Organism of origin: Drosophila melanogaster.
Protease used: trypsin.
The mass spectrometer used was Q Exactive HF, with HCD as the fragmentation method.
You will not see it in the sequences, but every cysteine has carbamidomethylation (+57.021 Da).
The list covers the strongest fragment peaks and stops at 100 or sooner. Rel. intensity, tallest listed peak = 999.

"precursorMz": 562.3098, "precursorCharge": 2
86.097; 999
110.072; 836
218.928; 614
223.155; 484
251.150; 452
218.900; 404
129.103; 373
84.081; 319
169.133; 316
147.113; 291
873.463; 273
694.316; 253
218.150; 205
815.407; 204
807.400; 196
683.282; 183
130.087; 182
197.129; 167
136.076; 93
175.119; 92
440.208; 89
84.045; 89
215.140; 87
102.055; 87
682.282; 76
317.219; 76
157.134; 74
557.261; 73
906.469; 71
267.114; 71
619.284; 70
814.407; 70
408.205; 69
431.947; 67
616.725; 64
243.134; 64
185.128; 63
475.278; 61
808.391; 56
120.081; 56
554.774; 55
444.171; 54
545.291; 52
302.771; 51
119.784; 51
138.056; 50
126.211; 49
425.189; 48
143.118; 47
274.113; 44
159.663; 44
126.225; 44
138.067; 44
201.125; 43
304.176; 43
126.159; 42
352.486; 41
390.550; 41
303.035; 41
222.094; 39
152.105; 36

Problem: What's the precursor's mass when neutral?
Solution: (m/z − 1.00728) × 2 = 1122.605 Da.

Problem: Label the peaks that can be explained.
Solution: immonium L/I 86.097; immonium H 110.072; a2+ 223.155; b2+ 251.150; y1-H2O+ 129.103; immonium K-NH3 84.081; y1+ 147.113; y8+ 873.463; b6+ 694.316; y2+ 218.150; b7+ 807.400; y1-NH3+ 130.087; immonium E-H2O 84.045; internal-EI-CO 215.140; immonium E 102.055; y3+ 317.219; internal-LA-CO 157.134; b8+ 906.469; internal-EI 243.134; internal-LA 185.128; internal-ANEE 444.171; y2-NH3+ 201.125; b3-H2O+ 304.176

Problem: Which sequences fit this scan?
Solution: HLANEEIVAK - 0.99

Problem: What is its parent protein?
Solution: Eukaryotic translation initiation factor 4G2, isoform A (eIF4G2, Q9VCH1), residues 956 to 965.

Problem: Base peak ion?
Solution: The peak at m/z 86.097 comes from immonium L/I, that is, the immonium ion of leucine or isoleucine.

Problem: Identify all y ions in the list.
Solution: y1, y2, y3 and y8.